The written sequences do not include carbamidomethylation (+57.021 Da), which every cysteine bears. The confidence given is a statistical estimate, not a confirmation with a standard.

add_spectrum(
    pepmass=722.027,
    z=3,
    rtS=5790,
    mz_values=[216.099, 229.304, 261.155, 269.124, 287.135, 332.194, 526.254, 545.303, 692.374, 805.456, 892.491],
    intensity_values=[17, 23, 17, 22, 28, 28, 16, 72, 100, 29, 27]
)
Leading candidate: ASQLSENVSQNNSLFGGVANK, probability 90%
Formula: C90H146N28O34
Explained intensity: 90%
Source protein: ADP-ribosylation factor GTPase-activating protein 1 (CELE_K02B12.7, P90904)
Location: 242-262
Residues the ladder does not order: A1-Q3, L4-N12, G16-V18, N20-K21
Identified fragments: 216.099 int(SQ), 261.155 y2, 269.124 b3-H2O, 287.135 b3, 332.194 y3, 545.303 y6, 692.374 y7, 805.456 y8, 892.491 y9

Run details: Species: Caenorhabditis elegans. The sample: material: whole animals, neuronal proteins labelled by TurboID; genotype: pan-neuronal pkc-1(A160E) gain of function; pan-neuronal TurboID; time: young adult; extract: streptavidin-enriched proteins, total peptides. The proteins had been digested by trypsin. Which instrument and fragmentation? Q Exactive HF and HCD.